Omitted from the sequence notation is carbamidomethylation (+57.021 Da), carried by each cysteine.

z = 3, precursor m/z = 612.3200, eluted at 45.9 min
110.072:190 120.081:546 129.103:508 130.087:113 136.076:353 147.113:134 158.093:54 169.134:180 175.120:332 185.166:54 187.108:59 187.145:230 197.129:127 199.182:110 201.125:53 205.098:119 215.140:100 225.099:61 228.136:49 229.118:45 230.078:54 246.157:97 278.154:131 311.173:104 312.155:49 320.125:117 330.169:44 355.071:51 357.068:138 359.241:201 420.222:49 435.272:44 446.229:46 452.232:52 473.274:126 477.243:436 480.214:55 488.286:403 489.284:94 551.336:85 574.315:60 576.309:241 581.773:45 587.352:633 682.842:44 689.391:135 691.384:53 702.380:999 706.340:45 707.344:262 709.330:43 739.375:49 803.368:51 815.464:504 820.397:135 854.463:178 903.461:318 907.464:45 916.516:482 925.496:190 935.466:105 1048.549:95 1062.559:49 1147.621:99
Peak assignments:
175.120	y1
246.157	y2
359.241	y3
488.286	y4
587.352	y5
702.380	y6
815.464	y7
916.516	y8
706.340	b6
158.093	y1-NH3
803.368	b7-NH3
187.145	internal-TL-CO
197.129	internal-TL-H2O
201.125	internal-VT
215.140	internal-TL
229.118	internal-LD
230.078	internal-DN
312.155	internal-TLD-H2O
330.169	internal-TLD
136.076	immonium Y
Suggested sequence: LKDAYDNVTLDVELAR
Assignment confidence: probable
Other possibilities: none close
Elemental formula: C80H131N21O28
Monoisotopic mass: 1833.9472 Da
Mass error: -4.9 ppm
Intensity explained: 46%
Source protein: Proline dehydrogenase 1, mitochondrial (PRODH, O43272)
Protein positions: 416-431
Stretches of unproven order: L1-D6, N7-V8

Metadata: The sample was taken from Homo sapiens. Dissociation method: HCD.